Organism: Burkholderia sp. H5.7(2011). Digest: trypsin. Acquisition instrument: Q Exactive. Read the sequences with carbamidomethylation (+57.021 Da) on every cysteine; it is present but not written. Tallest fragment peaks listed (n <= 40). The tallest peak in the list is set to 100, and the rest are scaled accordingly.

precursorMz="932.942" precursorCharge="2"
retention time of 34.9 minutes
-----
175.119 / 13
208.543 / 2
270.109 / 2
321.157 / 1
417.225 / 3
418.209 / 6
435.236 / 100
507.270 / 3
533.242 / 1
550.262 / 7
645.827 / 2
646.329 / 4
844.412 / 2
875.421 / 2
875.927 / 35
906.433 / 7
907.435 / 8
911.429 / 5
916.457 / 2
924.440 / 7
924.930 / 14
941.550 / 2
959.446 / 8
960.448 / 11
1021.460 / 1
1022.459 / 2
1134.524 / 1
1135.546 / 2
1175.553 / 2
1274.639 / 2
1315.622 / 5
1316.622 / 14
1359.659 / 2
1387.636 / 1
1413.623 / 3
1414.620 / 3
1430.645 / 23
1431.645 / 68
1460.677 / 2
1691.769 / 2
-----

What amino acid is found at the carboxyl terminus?
R, that is, arginine.

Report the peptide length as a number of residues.
16 residues.

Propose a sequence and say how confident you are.
DTATGERLDNLEDPYR, 0.99

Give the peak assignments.
175.119 y1
270.109 b3-H2O
321.157 y2-NH3
417.225 y3-H2O
418.209 y3-NH3
435.236 y3
533.242 y4-NH3
550.262 y4
645.827 y10^2+
844.412 b8
875.421 y15^2+
906.433 y7
907.435 y7 13C
959.446 b9
1021.460 y8
1022.459 y8 13C
1315.622 b12
1413.623 b13-NH3
1414.620 b13-NH3 13C
1430.645 b13

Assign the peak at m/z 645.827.
m/z 645.827 corresponds to y10^2+, i.e. the last 10 residues (RLDNLEDPYR), charge 2+.

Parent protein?
Succinate dehydrogenase iron-sulfur subunit (sdhB, A0A2S8IG54, Burkholderia cepacia), residues 182 to 197 (other genes whose proteins hold it: 1).

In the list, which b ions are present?
b8, b9, b12 and b13.